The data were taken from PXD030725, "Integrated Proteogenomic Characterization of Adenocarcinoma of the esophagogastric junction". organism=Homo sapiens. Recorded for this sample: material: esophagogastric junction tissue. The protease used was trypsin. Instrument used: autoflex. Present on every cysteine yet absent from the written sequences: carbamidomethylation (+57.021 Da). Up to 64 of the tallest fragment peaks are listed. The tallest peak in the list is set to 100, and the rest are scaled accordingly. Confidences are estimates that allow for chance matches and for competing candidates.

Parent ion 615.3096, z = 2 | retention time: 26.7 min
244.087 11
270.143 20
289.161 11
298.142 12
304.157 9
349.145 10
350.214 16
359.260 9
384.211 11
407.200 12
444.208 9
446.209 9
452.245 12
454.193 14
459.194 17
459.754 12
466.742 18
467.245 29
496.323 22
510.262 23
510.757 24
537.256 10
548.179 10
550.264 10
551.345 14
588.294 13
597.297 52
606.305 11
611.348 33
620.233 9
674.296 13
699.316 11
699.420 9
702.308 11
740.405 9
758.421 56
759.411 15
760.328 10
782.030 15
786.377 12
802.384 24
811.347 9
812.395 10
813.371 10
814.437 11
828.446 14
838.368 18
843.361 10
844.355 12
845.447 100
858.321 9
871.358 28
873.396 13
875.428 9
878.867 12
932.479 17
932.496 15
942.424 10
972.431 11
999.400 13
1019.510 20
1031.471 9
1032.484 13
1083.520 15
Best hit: [Glu->pyro-Glu]-EVSSSFDHVIK (0.75); or other (0.25)
What each peak is: y7 845.45 | y6 758.42 | y5 611.35 | b8 871.36 | y9 2+ 510.26 | y4 496.32 | a3 270.14 | y9 1019.51 | y8 2+ 466.74 | y8 932.48 | internal HVI 350.21 | b10 1083.52 | b5-H2O 454.19 | b3 298.14 | prec-H2O 2+ 606.31 | a8 843.36 | y6-H2O 740.41 | y3 359.26